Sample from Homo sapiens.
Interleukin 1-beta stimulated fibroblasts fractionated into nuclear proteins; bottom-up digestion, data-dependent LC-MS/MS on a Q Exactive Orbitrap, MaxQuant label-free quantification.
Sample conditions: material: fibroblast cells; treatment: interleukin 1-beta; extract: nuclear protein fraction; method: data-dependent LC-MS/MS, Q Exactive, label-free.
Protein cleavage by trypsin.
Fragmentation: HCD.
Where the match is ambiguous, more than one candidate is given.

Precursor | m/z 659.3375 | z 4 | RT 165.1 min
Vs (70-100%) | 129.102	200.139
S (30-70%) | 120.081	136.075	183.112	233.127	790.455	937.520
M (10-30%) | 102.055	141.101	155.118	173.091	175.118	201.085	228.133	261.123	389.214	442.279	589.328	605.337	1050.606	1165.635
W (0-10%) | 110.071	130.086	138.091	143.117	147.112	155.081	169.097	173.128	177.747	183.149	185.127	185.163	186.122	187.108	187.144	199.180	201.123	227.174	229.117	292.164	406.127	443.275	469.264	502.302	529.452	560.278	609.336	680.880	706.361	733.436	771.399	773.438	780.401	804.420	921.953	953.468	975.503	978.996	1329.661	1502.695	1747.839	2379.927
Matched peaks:
y1: 175.118
y4: 442.279
y5: 605.337
y6: 733.436
y7: 790.455
y8: 937.520
y8(2+): 469.264
y9: 1050.606
y10: 1165.635
y10(3+): 389.214
y16(2+): 953.468
b2: 228.133
y7-NH3: 773.438
a2: 200.139
int. GP: 155.081
int. TA: 173.091
int. GK: 186.122
int. AE: 201.085
int. DI-CO: 201.123
int. DI: 229.117
int. PY-CO: 233.127
int. PY: 261.123
int. YK: 292.164
int. EEM(+15.99): 406.127
int. LPYK: 502.302
E immonium: 102.055
F immonium: 120.081
Y immonium: 136.075
Possible sequences: {"NLPYKITAEEM(+15.99)YDIFGKYGPIR": "fairly confident"}
Molecular formula: C122H184N28O35S; Mass error: +0.4 ppm; Explained intensity: 64%; Bond coverage: 10 of 21; From protein: Splicing factor 3B subunit 6 (SF3B6, Q9Y3B4); Position in protein: 25-46; Taxon: Homo sapiens; Measured neutral mass: 2633.321 Da; Residues whose order the peaks leave open: N1-L2, P3-I6, T7-Y12, G19-I21